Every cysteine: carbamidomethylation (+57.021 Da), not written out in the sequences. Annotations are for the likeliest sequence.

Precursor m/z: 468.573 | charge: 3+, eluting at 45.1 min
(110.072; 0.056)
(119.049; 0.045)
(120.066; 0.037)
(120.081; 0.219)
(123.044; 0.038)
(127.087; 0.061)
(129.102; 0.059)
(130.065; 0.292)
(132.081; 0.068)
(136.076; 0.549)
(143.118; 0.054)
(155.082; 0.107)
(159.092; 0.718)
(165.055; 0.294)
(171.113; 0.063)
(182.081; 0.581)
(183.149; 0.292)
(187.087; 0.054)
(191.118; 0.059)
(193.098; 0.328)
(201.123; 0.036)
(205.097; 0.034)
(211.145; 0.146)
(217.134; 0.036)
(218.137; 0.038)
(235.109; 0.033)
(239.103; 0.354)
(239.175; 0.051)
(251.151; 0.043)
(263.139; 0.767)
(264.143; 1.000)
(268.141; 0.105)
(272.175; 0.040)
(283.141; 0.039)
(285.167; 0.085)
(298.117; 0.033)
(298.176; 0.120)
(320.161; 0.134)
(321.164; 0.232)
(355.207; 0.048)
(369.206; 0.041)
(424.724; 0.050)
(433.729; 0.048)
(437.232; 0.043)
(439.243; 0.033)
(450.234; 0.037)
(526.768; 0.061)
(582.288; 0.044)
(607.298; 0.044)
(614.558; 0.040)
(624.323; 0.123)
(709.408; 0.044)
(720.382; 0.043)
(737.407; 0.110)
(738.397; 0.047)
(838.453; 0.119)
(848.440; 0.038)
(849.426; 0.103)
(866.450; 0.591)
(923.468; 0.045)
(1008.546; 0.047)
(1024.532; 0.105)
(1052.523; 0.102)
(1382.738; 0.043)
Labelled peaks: 127.087 (int. PG-CO), 136.076 (imm(Y)), 143.118 (int. GL-CO), 155.082 (int. PG), 159.092 (imm(W)), 171.113 (int. GL), 182.081 (y1+), 239.103 (y2+), 268.141 (b2-NH3+), 283.141 (int. PGQ), 285.167 (b2+), 369.206 (b7++), 424.724 (b8-H2O++), 433.729 (b8++), 439.243 (b4+), 526.768 (b9++), 582.288 (int. PGQGLE), 607.298 (b6-NH3+), 624.323 (b6+), 709.408 (a7+), 720.382 (b7-NH3+), 737.407 (b7+), 838.453 (a8+), 848.440 (b8-H2O+), 849.426 (b8-NH3+), 866.450 (b8+), 1024.532 (a9+), 1052.523 (b9+)
Putative peptide: QRPGQGLEWIGY
Estimated confidence: 99%
Lower-ranked matches: none found
Cleavages seen: 8 of 11; Residues the ladder does not order: Q1-R2, P3-G4, Q5-G6

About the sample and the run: The sample was prepared from Saccharomyces cerevisiae. The sample: material: affinity-purified protein complexes from cell lysate; medium: YPD rich medium; time: grown to OD600 1.0; extract: anti-FLAG or IgG bead affinity purification, on-bead trypsin digest. Cleaved with trypsin. Fragmentation: HCD; instrument: Q Exactive HF.